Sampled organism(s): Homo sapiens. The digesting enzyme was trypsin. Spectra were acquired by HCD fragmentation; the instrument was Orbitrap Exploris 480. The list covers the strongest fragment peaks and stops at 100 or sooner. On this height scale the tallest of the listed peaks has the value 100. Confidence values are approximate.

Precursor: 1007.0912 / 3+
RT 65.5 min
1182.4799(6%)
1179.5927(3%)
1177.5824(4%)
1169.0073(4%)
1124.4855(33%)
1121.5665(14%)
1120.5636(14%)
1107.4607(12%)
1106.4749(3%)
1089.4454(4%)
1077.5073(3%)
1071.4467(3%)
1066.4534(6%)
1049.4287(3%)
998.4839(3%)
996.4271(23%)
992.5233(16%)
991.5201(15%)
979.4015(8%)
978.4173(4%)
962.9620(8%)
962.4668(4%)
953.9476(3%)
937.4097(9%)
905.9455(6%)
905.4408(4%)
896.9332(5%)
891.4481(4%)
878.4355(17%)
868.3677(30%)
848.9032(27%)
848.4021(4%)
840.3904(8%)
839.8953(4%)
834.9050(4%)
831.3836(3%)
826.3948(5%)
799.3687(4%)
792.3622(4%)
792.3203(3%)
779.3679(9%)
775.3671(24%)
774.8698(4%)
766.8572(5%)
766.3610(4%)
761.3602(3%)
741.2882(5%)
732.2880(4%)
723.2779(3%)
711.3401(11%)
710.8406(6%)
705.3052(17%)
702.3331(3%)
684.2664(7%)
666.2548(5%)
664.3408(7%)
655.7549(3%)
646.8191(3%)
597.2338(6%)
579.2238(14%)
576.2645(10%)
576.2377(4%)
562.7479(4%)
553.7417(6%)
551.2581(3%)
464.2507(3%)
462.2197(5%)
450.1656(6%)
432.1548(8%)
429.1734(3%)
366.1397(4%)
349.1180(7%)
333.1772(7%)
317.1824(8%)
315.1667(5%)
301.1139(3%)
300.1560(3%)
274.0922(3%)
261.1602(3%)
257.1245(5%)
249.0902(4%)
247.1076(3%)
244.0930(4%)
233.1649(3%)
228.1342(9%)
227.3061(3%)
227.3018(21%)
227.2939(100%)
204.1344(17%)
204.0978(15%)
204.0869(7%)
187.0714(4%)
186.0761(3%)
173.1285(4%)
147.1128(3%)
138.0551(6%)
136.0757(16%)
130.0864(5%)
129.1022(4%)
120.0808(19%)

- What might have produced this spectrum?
  NSM(ox)TFSGPVEDM(ox)FGYTVQQYENEEGK
Assignment confidence: near certain, 99%

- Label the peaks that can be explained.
  120.08 (F immonium); 129.10 (y1-H2O); 130.09 (y1-NH3); 136.08 (Y immonium); 147.11 (y1); 204.13 (y2); 315.17 (y3-H2O); 333.18 (y3); 349.12 (b3); 432.15 (b4-H2O); 450.17 (b4); 462.22 (y4); 553.74 (y9-H2O^2); 562.75 (y9^2); 576.26 (y5); 579.22 (b5-H2O); 597.23 (b5); 666.25 (b6-H2O); 684.27 (b6); 705.31 (y6); 723.28 (b7-H2O); 741.29 (b7); 868.37 (y7); 937.41 (b9); 978.42 (y8-H2O); 979.40 (y8-NH3); 996.43 (y8); 1049.43 (b10-NH3); 1066.45 (b10); 1106.47 (y9-H2O); 1107.46 (y9-NH3); 1124.49 (y9)

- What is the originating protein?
  Integrin alpha-1 (ITGA1, P56199), residues 35 to 60.

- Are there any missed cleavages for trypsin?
  No missed sites.

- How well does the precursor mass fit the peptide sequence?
  The mass error is -0.6 ppm, as the calculated m/z is 1007.0918.

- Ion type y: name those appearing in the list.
  y1, y2, y3, y4, y5, y6, y7, y8 and y9.